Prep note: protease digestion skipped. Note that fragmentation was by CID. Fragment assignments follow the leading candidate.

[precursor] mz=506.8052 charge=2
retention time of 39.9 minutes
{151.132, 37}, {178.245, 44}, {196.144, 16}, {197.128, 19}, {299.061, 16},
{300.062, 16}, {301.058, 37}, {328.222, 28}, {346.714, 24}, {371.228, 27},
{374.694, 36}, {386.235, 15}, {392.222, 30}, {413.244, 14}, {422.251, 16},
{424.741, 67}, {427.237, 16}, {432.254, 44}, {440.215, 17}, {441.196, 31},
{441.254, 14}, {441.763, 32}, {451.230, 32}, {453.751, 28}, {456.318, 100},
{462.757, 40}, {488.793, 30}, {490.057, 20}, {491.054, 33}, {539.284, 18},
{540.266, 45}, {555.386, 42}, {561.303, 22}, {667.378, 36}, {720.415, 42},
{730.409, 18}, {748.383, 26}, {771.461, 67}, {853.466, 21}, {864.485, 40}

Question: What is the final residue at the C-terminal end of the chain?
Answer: Leucine or isoleucine, symbol L/I.

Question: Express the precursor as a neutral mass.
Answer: Computed: 1011.596 Da. Method: (m/z − 1.00728) × 2.

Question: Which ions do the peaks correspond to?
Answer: 328.222 y3 | 386.235 y7(2+) | 432.254 b8-18(2+) | 440.215 b4-18 | 441.196 b4-17 | 441.254 b8(2+) | 456.318 y4 | 539.284 b5-18 | 540.266 b5-17 | 555.386 y5 | 667.378 b6-18 | 771.461 y7 | 864.485 b8-17

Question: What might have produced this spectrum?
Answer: QISEVKPVL [confident, 99%]

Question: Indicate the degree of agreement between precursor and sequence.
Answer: The m/z calculates to 506.8055, so the error is -0.6 ppm.

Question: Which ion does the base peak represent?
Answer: m/z 456.318 = y4; the last 4 residues (KPVL), charge 1+.